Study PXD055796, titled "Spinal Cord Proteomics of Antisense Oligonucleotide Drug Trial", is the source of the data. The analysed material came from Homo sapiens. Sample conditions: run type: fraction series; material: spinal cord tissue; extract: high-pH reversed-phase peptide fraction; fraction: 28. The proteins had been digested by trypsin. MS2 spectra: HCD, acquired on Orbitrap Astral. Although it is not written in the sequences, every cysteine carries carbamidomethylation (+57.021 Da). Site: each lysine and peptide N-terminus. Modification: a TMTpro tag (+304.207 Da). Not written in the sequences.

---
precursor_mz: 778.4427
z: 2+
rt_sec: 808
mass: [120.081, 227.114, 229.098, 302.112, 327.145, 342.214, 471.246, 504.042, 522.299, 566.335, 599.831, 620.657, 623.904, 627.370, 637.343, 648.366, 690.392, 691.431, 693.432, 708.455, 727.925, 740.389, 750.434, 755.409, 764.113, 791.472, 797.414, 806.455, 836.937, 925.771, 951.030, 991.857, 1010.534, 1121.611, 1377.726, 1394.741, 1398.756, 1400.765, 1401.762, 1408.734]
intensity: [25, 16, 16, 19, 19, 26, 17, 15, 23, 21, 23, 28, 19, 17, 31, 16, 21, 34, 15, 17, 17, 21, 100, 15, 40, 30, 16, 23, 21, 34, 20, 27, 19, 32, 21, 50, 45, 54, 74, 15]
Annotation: 637.34: y4; 750.43: y5 +L; 691.43: b4; 806.46: b5 +D
Peptide candidates:
1. TSVVDLLYWR, 90%
Modifications: only the fixed ones
Monoisotopic mass: 1554.8731 Da
Explained intensity: 17%
Cleavages seen: 3 of 9
Protein match: Reticulon-4 (RTN4, Q9NQC3)
Protein's organism: Homo sapiens